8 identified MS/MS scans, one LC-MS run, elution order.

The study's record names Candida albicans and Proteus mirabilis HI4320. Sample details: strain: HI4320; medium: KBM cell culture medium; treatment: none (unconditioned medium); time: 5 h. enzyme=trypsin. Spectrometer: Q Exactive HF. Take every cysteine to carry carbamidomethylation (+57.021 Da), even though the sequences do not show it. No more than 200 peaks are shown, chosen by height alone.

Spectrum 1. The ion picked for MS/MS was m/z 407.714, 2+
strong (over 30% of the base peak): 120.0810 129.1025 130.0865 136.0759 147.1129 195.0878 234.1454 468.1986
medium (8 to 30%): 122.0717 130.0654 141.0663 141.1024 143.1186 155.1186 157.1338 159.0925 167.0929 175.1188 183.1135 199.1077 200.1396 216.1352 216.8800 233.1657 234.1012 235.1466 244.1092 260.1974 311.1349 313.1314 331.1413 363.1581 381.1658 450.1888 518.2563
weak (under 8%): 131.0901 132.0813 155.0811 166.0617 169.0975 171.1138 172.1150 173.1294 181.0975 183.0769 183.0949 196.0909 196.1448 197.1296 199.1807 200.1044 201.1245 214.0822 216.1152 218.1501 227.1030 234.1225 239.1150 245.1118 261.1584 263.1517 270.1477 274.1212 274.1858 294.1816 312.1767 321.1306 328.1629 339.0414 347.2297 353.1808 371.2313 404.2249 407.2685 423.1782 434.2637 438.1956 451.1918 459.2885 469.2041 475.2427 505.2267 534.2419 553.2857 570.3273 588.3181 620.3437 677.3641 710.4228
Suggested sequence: HGWSLSK
Conf.: 99%
PTMs: none | Chemical formula: C37H55N11O10 | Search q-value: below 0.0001 | Protein: Relaxosome protein TraY (PMIP39, B1VJ79) | Residues: 122-128 | Neutral mass: 813.413 Da
Assigned peaks: y1-H2O = 129.1025 | y1-NH3 = 130.0865 | y1-NH3 isotope = 131.0901 | y1 = 147.1129 | immonium W = 159.0925 | a2 = 167.0929 | b2 = 195.0878 | b2 isotope = 196.0909 | y2-H2O = 216.1352 | y2 = 234.1454 | y2 isotope = 235.1466 | int GWS-H2O = 313.1314 | int GWS = 331.1413 | y3 = 347.2297 | b3-H2O = 363.1581 | b3 = 381.1658 | y4 = 434.2637 | b4-H2O = 450.1888 | b4-H2O isotope = 451.1918 | b4 = 468.1986 | b4 isotope = 469.2041 | y5 = 620.3437 | y6 = 677.3641

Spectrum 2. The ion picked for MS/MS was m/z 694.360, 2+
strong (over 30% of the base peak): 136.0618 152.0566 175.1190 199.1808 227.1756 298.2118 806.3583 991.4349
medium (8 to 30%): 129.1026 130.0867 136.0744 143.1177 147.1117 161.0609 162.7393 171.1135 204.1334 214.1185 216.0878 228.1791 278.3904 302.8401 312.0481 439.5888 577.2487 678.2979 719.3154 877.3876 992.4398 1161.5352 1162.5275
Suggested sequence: LIAVNAQTGNACR
Conf.: 99%
PTMs: only the fixed ones | Chemical formula: C56H98N20O19S | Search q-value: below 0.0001 | Protein: Quinoprotein glucose dehydrogenase (gcd, B4EZE1) | Residues: 302-314 | Neutral mass: 1386.705 Da
Assigned peaks: int AV-CO = 143.1177 | int AV = 171.1135 | y1 = 175.1190 | a2 = 199.1808 | int VN = 214.1185 | b2 = 227.1756 | b2 isotope = 228.1791 | b3 = 298.2118 | y5 = 577.2487 | y6 = 678.2979 | y7 = 806.3583 | y8 = 877.3876 | y9 = 991.4349 | y9 isotope = 992.4398 | y11 = 1161.5352

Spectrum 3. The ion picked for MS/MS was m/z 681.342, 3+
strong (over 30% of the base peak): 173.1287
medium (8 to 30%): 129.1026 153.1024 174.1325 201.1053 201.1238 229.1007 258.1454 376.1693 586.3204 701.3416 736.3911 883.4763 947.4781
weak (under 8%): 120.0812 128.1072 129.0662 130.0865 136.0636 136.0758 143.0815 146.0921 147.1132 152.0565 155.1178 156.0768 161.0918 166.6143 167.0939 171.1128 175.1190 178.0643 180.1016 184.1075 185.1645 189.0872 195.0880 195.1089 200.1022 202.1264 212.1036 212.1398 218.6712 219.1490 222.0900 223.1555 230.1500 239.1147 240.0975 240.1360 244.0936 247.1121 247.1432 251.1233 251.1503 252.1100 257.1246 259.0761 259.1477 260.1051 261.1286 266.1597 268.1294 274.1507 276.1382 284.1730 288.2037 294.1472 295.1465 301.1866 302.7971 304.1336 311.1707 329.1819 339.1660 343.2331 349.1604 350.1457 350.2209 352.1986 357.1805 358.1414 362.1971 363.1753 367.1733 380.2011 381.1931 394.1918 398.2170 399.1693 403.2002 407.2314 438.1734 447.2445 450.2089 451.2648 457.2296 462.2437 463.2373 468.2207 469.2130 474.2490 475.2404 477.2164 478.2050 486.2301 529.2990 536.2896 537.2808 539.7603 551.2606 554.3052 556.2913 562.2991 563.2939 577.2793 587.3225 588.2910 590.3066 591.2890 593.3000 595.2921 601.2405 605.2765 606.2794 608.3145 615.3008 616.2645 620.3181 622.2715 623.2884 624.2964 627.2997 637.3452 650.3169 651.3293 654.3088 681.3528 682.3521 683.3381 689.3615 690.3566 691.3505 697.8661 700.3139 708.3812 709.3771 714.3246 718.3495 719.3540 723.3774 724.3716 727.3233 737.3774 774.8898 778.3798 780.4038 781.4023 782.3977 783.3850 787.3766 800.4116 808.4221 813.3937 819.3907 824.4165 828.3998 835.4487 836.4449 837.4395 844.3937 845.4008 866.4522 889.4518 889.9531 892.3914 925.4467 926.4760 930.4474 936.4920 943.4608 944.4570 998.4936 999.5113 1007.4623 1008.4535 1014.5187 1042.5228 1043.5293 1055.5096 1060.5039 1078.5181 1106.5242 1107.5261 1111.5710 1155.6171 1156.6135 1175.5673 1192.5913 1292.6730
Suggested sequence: SLGAQQTHLVYGHGGELM[Oxidation]K
Conf.: 99%
PTMs: oxidation on M18 | Chemical formula: C88H140N26O28S | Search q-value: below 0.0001 | Protein: Bifunctional protein GlmU (glmU, B4F0E9) | Residues: 45-63 | Neutral mass: 2041.004 Da
Assigned peaks: y1-H2O = 129.1026 | y1-NH3 = 130.0865 | immonium Y = 136.0758 | y1 = 147.1132 | a2 = 173.1287 | a2 isotope = 174.1325 | b2 = 201.1238 | b2 isotope = 202.1264 | a3 = 230.1500 | b3-H2O = 240.1360 | int GGE = 244.0936 | int GHG = 252.1100 | int GAQ = 257.1246 | b3 = 258.1454 | b3 isotope = 259.1477 | y2-H2O = 276.1382 | y2 = 294.1472 | a4 = 301.1866 | b4-H2O = 311.1707 | b4 = 329.1819 | y3-CH4SO = 343.2331 | int QTH-H2O = 349.1604 | int HLV = 350.2209 | int THL = 352.1986 | int QTH = 367.1733 | y7++ = 394.1918 | b8-H2O++ = 403.2002 | y3 = 407.2314 | int THLV = 451.2648 | y5-CH4SO = 529.2990 | y6-CH4SO = 586.3204 | y6-CH4SO isotope = 587.3225 | y5 = 593.3000 | y6 = 650.3169 | y7-CH4SO = 723.3774 | y8-CH4SO = 780.4038 | y8-CH4SO isotope = 781.4023 | y7 = 787.3766 | y8 = 844.3937 | y8 isotope = 845.4008 | b9 = 936.4920 | y9-CH4SO = 943.4608 | y9-CH4SO isotope = 944.4570 | y9 = 1007.4623 | y10 = 1106.5242 | y10 isotope = 1107.5261 | y11-CH4SO = 1155.6171 | y11-CH4SO isotope = 1156.6135 | y12-CH4SO = 1292.6730

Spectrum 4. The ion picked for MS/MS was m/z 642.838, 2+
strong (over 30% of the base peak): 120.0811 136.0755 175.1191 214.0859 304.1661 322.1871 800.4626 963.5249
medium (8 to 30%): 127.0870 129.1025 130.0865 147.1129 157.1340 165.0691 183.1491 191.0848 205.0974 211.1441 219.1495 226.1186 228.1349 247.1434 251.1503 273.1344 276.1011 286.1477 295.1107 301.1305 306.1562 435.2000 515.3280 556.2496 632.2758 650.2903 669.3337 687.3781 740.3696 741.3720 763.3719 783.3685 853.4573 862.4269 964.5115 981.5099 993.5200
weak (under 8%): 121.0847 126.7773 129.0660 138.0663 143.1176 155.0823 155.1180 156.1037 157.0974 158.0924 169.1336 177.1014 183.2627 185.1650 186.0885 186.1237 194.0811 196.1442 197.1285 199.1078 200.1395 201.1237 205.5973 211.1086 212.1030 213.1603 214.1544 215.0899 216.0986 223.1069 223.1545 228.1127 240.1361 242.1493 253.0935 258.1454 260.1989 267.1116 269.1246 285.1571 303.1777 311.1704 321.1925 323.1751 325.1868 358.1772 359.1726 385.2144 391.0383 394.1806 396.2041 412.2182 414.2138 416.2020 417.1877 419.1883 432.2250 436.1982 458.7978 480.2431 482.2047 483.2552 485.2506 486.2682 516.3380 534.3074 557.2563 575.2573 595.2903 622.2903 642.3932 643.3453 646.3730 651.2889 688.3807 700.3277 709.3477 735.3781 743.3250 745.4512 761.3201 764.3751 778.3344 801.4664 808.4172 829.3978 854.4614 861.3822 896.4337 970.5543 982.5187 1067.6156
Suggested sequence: FGVQIALHDER
Conf.: 99%
PTMs: none | Chemical formula: C57H89N17O17 | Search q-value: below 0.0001 | Protein: Putative pre-16S rRNA nuclease (yqgF, B4EUS0) | Residues: 88-98 | Neutral mass: 1283.661 Da
Assigned peaks: immonium F = 120.0811 | immonium F isotope = 121.0847 | y1-NH3 = 158.0924 | y1 = 175.1191 | a2 = 177.1014 | b2 = 205.0974 | int GVQ = 285.1571 | y2-H2O = 286.1477 | b3 = 304.1661 | int ALH = 322.1871 | b4-H2O = 414.2138 | y3 = 419.1883 | b4 = 432.2250 | y4 = 556.2496 | y4 isotope = 557.2563 | y5 = 669.3337 | y6 = 740.3696 | y6 isotope = 741.3720 | y7 = 853.4573 | y7 isotope = 854.4614 | b9 = 981.5099 | b9 isotope = 982.5187

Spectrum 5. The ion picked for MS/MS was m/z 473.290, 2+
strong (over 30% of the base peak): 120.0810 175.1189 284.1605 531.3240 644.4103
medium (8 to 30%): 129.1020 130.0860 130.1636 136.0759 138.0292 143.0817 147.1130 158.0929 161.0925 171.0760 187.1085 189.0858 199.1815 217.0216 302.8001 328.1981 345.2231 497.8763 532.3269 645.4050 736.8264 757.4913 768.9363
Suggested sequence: STLLSVIGR
Conf.: 99%
PTMs: none | Chemical formula: C41H76N12O13 | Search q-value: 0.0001 | Protein: Iron ABC transporter, ATP-binding protein (PMI2960, B4EZX1) | Residues: 41-49 | Neutral mass: 944.565 Da
Assigned peaks: y1-NH3 = 158.0929 | a2 = 161.0925 | b2-H2O = 171.0760 | y1 = 175.1189 | int SV = 187.1085 | b2 = 189.0858 | b3-H2O = 284.1605 | y3-NH3 = 328.1981 | y3 = 345.2231 | y5 = 531.3240 | y5 isotope = 532.3269 | y6 = 644.4103 | y7 = 757.4913

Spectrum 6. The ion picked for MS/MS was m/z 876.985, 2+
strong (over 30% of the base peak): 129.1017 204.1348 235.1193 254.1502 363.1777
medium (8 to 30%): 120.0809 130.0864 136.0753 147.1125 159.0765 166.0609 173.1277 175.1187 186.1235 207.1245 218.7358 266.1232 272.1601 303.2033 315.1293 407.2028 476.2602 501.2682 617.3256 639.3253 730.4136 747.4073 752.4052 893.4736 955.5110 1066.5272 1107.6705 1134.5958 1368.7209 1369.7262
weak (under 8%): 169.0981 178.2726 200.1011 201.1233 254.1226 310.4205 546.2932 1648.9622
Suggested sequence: ASLIPHQLYIANEVGK
Conf.: 99%
PTMs: none | Chemical formula: C80H129N21O23 | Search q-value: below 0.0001 | Protein: RNA polymerase-associated protein RapA (rapA, B4F2H6) | Residues: 151-166 | Neutral mass: 1751.955 Da
Assigned peaks: y1-H2O = 129.1017 | y1-NH3 = 130.0864 | immonium Y = 136.0753 | y1 = 147.1125 | b2 = 159.0765 | int SL-CO = 173.1277 | y2-H2O = 186.1235 | int SL = 201.1233 | y2 = 204.1348 | int PH-CO = 207.1245 | int PH = 235.1193 | b3-H2O = 254.1502 | int HQ = 266.1232 | b3 = 272.1601 | y3 = 303.2033 | int ANE = 315.1293 | int PHQ = 363.1777 | int IPHQ = 476.2602 | y5 = 546.2932 | y6 = 617.3256 | int PHQLY = 639.3253 | y7 = 730.4136 | b7 = 747.4073 | int PHQLYI = 752.4052 | y8 = 893.4736 | y12 = 1368.7209 | y12 isotope = 1369.7262

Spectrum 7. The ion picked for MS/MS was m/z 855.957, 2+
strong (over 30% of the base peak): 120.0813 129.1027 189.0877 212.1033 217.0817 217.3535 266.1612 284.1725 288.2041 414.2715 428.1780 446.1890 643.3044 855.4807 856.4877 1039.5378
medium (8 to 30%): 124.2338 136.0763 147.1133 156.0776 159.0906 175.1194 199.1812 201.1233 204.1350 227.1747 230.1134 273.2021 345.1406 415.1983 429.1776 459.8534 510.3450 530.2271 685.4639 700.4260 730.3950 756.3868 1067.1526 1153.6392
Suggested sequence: SEQTIIWDLDLIHK
Conf.: 99%
PTMs: none | Chemical formula: C78H123N19O24 | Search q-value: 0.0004 | Protein: Coproporphyrinogen-III oxidase (hemN, B4EZI7) | Residues: 2-15 | Neutral mass: 1709.899 Da
Assigned peaks: y1-H2O = 129.1027 | y1 = 147.1133 | immonium W = 159.0906 | a2 = 189.0877 | b2 = 217.0817 | y2-H2O = 266.1612 | y2 = 284.1725 | b3 = 345.1406 | int IWD = 415.1983 | b4-H2O = 428.1780 | b4-H2O isotope = 429.1776 | b4 = 446.1890 | y4 = 510.3450 | int WDLD = 530.2271

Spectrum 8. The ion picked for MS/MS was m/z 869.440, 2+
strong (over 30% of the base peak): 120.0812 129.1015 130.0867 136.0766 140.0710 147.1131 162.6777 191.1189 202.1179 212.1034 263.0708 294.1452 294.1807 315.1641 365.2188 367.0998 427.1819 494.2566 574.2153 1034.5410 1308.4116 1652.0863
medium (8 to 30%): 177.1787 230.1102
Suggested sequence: QTVDM[Oxidation]LIQDALEAFK
Conf.: 90%
PTMs: oxidation on M5 | Chemical formula: C76H124N18O26S | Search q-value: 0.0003 | Protein: Exported protein (PMI2504, B4EWX2) | Residues: 52-66 | Neutral mass: 1736.865 Da
Assigned peaks: immonium F = 120.0812 | y1-H2O = 129.1015 | y1-NH3 = 130.0867 | y1 = 147.1131 | a2 = 202.1179 | b2-H2O = 212.1034 | b2 = 230.1102 | y2 = 294.1807 | y3 = 365.2188 | b4-NH3 = 427.1819 | y4 = 494.2566 | b5-NH3 = 574.2153 | y9 = 1034.5410